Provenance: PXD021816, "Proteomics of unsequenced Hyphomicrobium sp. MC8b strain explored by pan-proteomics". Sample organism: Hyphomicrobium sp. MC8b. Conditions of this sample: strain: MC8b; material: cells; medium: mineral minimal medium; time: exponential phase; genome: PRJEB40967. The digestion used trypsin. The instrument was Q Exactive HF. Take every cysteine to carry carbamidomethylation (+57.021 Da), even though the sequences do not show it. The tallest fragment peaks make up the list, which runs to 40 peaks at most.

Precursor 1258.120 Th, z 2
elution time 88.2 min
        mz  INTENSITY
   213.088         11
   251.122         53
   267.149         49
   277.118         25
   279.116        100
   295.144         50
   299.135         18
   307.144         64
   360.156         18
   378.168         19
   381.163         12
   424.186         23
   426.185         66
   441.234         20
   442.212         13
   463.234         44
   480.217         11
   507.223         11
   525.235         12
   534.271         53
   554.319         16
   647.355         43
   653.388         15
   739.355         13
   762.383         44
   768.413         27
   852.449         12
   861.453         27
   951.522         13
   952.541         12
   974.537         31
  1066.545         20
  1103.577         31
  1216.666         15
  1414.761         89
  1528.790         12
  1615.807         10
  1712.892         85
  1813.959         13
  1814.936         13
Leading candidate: MFFFETPSNP(ox)ALELVDIAAVCK
ID confidence: 35%
Neutral mass: 2514.225 Da
Peak annotations:
307.14: y(2)
1414.76: y(13)
1528.79: y(14)
1712.89: y(16)
279.12: b(2)
426.19: b(3)
251.12: a(2)
267.15: int FF-CO
277.12: int FE
295.14: int FF
299.14: int PSN
360.16: int FET-H2O
378.17: int FET
424.19: int FFE
442.21: int FFF
525.24: int FFET